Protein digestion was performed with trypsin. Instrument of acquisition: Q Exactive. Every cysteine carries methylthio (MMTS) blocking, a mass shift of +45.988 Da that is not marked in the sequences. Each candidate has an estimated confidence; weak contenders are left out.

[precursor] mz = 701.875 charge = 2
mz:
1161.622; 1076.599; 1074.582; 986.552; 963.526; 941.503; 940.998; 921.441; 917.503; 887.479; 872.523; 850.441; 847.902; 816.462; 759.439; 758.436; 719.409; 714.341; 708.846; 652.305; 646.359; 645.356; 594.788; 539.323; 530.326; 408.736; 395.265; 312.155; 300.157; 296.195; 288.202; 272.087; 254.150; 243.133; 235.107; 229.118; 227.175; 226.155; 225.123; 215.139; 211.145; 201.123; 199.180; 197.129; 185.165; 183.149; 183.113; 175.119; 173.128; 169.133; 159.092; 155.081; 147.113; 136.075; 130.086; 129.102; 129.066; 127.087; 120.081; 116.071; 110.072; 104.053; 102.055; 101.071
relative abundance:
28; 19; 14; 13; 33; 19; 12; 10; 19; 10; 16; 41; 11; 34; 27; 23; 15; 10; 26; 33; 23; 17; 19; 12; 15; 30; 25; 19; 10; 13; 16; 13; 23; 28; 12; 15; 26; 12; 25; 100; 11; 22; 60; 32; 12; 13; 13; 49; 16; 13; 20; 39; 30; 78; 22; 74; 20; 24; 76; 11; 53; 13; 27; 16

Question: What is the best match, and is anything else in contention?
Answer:
  ELSSDLLDEILR	99%

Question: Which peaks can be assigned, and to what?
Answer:
m/z 215.139: a2
m/z 175.119: y1
m/z 243.133: b2
m/z 102.055: a1
m/z 225.123: b2-H2O
m/z 758.436: y6
m/z 312.155: b3-H2O
m/z 645.356: y5
m/z 288.202: y2
m/z 530.326: y4
m/z 986.552: y8
Further peaks fit a co-eluting peptide: VNTVHDLAILITPGVTLAMK (3+), giving y1 147.113, y7 719.409, y8 816.462, b8 850.441, b9 963.526